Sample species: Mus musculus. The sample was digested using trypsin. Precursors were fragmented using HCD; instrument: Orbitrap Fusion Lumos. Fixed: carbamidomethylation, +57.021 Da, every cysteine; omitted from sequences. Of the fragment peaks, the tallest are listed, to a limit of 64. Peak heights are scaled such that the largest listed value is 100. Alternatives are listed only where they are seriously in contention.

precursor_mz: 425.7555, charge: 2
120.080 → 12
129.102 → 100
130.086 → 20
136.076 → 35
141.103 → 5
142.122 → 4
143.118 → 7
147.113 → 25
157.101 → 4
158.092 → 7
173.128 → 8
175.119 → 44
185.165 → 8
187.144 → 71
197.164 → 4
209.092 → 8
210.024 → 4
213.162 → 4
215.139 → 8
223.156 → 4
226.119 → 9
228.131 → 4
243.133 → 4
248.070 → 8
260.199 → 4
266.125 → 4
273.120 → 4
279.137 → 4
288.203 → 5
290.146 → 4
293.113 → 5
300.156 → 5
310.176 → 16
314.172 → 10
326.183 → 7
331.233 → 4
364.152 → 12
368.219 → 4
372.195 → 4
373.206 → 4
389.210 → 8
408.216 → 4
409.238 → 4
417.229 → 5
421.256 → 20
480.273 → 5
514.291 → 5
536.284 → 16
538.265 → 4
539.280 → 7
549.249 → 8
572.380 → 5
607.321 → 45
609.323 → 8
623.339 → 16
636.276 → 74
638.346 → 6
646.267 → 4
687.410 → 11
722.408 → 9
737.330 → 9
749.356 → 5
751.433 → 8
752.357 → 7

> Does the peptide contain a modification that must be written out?
No modification to report.

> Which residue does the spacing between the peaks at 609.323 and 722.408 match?
Taking the difference yields 113.085, in agreement with leucine or isoleucine (L/I), residue mass 113.084.

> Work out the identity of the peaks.
147.113 [y1 +K] | 310.176 [y2 +Y] | 609.323 [y5 +EAV] | 722.408 [y6 +L] | 129.102 [y1-H2O] | 130.086 [y1-NH3] | 136.076 [imm. Y]

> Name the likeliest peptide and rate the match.
KLEAVYK
P(correct): 0.99

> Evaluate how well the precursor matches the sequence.
With a calculated m/z of 425.7553, the error comes to +0.5 ppm.

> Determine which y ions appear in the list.
y1, y2, y5 and y6.

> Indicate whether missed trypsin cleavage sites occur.
1 skipped, after K1.

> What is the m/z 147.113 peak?
m/z 147.113 is due to y1, that is, the last residue (K), charge 1+.